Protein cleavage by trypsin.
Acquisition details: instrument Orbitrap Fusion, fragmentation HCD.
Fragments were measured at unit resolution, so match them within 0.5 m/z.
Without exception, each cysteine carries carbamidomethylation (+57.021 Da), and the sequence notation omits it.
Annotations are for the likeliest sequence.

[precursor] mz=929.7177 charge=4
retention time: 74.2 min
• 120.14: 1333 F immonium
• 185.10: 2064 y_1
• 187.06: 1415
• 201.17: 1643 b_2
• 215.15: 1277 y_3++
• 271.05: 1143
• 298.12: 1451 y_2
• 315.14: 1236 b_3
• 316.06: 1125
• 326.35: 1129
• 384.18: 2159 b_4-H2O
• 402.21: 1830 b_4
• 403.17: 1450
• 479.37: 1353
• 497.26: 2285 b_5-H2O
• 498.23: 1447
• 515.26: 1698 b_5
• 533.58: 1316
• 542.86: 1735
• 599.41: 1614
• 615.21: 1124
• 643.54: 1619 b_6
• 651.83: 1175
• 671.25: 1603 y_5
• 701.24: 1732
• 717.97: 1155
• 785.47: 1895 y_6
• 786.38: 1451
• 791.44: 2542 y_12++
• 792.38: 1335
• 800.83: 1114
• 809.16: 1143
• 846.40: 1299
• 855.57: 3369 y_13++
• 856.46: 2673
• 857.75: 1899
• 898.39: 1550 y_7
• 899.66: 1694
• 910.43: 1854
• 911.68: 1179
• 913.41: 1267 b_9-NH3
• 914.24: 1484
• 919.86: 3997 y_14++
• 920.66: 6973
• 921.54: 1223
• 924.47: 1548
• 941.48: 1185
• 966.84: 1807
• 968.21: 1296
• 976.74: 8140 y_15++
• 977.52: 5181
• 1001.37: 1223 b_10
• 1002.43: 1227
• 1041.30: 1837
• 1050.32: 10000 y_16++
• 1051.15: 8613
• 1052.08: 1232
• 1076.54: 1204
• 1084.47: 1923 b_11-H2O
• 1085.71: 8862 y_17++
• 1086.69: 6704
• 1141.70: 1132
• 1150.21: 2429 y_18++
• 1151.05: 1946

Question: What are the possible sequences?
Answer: ISNSIQTDAATLSDEAFIEQFR[Label:13C(6)15N(4)]QELLNNQMLR[Label:13C(6)15N(4)]
Match confidence: firm

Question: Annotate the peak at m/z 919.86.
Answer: m/z: 919.86 | Ion: y_14++ | Description: the last 14 residues (EQFRQELLNNQMLR), charge 2+

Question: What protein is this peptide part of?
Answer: DNA damage-inducible protein 1 (DDI1, P40087), residues 77 to 108.

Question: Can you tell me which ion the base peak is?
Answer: m/z 1050.32 is assigned as y_16++, that is, the last 16 residues (FIEQFRQELLNNQMLR), charge 2+.

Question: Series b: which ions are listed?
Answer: b2, b3, b4, b5, b6 and b10.